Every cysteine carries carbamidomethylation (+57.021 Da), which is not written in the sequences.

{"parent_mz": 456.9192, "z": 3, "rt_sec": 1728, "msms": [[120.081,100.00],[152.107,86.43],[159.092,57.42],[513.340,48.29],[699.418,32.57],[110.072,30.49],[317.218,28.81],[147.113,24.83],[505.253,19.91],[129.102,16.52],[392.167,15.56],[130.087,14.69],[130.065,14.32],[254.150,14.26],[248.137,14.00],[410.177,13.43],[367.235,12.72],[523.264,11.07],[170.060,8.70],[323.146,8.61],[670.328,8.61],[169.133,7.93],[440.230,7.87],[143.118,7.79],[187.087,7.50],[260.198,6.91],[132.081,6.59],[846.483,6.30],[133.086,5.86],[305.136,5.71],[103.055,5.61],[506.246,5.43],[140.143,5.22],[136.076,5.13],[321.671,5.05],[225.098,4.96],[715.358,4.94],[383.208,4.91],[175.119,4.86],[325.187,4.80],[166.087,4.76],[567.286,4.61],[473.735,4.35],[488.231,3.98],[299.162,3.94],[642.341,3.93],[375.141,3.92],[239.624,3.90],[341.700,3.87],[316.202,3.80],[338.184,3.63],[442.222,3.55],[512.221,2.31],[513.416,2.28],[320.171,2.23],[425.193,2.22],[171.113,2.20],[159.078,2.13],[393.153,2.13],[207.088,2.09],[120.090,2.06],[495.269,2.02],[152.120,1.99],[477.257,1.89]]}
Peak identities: 147.113 (y1); 260.198 (y2); 317.218 (y3); 513.340 (y4); 699.418 (y5); 846.483 (y6); 323.146 (b3); 410.177 (b4); 523.264 (b5); 670.328 (b6); 129.102 (y1-H2O); 130.087 (y1-NH3); 341.700 (y5-NH3²⁺); 305.136 (b3-H2O); 392.167 (b4-H2O); 393.153 (b4-NH3); 505.253 (b5-H2O); 495.269 (a5); 143.118 (internal GL-CO); 171.113 (internal GL); 207.088 (internal HS-H2O); 225.098 (internal HS); 254.150 (internal K[Crotonyl]G); 320.171 (internal HSL-H2O); 338.184 (internal HSL); 367.235 (internal K[Crotonyl]GL); 383.208 (internal WK[Crotonyl]); 440.230 (internal WK[Crotonyl]G); 110.072 (imm(H)); 120.081 (imm(F)); 159.092 (imm(W))
Peptide: ANHSLFWK[Crotonyl]GLK (0.90)
Mods: crotonylation on K8
Formula: C66H97N17O15
Monoisotopic mass: 1367.7350 Da
Precursor error: +0.6 ppm
Matched intensity: 68%
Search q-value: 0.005
Source protein: Superoxide dismutase [Mn] (sodA, P66828)
Neutral mass: 1367.736 Da
Peptide ends: one end was not made by the enzyme
Order taken from the database: A1-H3

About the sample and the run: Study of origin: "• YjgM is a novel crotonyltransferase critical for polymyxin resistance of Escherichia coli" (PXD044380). Biological source: Escherichia coli. The study asks whether lysine crotonylation occurs in Escherichia coli and how the crotonyltransferase YjgM affects polymyxin resistance through crotonylation of PmrA. Crotonylated peptides were enriched from whole-cell protein digests and analysed by LC-MS/MS. Only one wild-type run is deposited here. Conditions of this sample: material: whole-cell protein; genotype: wild type; extract: crotonyl-lysine peptide enrichment. The proteins underwent trypsin digestion. Instrument and fragmentation method: Q Exactive, HCD.